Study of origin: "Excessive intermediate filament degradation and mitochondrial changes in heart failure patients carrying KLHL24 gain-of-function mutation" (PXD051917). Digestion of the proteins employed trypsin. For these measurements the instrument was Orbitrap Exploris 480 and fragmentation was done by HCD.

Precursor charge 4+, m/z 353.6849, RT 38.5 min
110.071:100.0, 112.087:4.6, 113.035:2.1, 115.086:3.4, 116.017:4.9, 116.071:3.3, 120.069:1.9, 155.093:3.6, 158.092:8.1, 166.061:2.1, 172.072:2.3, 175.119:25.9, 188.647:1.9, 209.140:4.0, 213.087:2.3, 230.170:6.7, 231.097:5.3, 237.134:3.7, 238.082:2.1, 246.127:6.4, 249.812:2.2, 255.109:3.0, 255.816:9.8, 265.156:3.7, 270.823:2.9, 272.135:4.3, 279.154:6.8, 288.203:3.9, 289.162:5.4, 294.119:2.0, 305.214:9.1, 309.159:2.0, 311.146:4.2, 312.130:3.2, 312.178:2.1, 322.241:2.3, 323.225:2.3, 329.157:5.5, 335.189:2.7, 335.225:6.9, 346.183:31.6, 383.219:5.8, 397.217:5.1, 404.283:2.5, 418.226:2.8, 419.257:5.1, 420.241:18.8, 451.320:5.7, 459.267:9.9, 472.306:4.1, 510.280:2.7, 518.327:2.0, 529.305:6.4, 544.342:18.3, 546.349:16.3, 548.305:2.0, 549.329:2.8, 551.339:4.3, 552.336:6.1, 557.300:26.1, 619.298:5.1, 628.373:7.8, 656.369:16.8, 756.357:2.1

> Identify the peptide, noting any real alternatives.
[TMTpro]-DHVHC[Carbamidomethyl]LGNR [0.99]

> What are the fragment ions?
  110.071 Imm-H
  346.183 y3
  557.300 b2
  175.119 y1
  420.241 b1
  656.369 b3
  459.267 y4
  305.214 tag ion
  158.092 y1-NH3
  628.373 a3
  279.154 b2 2+
  529.305 a2
  329.157 y3-NH3
  289.162 y2
  397.217 b4 2+
  619.298 y5
  112.087 Imm-R-NH3
  272.135 y2-NH3
  209.140 int HV-CO
  237.134 int HV
  172.072 int GN
  756.357 y6